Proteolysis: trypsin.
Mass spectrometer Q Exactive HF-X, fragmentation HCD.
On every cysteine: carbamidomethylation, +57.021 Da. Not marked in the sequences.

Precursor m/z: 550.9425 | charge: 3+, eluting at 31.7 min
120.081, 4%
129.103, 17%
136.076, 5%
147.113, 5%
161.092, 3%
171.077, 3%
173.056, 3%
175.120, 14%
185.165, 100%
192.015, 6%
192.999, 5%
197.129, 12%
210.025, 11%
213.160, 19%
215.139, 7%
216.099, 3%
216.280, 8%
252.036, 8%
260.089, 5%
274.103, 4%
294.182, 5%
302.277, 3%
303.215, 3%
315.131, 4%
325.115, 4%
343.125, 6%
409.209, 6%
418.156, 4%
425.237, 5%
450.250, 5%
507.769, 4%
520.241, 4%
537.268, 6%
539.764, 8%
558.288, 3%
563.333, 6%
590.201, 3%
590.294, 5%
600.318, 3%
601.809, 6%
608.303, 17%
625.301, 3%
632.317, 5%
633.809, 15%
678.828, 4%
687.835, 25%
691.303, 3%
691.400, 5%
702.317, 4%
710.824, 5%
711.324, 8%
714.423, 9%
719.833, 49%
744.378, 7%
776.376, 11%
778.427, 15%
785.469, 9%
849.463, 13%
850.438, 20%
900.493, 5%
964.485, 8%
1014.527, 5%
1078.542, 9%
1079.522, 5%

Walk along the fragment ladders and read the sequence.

At charge 3+, a precursor m/z of 550.9425 gives a neutral mass of 1649.806 Da.

The y series is read from the C-terminus and starts from water plus a proton (19.018):
y1 175.120: +156.102 = R
y2 303.215: +128.095 = K
y3 450.250: +147.035 = M(+15.99)
y4 563.333: +113.083 = L/I
y5 691.400: +128.067 = Q
y6 778.427: +87.027 = S
y7 849.463: +71.036 = A
y8 964.485: +115.022 = D
y9 1078.542: +114.057 = N
From the last y ion to the whole peptide (MH+): 572.27 = a stretch that the mass alone does not identify

Putting the steps together: [572.27 Da]NDASQLM(+15.99)KR. This is not a full sequence. L stands for leucine or isoleucine, which have the same mass.

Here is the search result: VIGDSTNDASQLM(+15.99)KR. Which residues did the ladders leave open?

- VIGDST: calculated 572.281, observed 572.27
Whole peptide: calculated 1649.804 Da, measured 1649.806.

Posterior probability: 99%
Identified fragments: int(GD) 173.056, y1 175.120, a2 185.165, b2 213.160, int(TN) 216.099, int(GDS) 260.089, int(DAS) 274.103, y2 303.215, int(DSTN) 418.156, y7++ 425.237, y3 450.250, y9-CH4SO++ 507.769, y9++ 539.764, y4 563.333, y10++ 590.294, y11-CH4SO++ 601.809, y11-NH3++ 625.301, y11++ 633.809, y13-CH4SO++ 687.835, y5 691.400, y13-H2O++ 710.824, y13-NH3++ 711.324, y6-CH4SO 714.423, y13++ 719.833, y14-CH4SO++ 744.378, y14++ 776.376, y6 778.427, y7-CH4SO 785.469, y7 849.463, y8-CH4SO 900.493, y8 964.485, y9 1078.542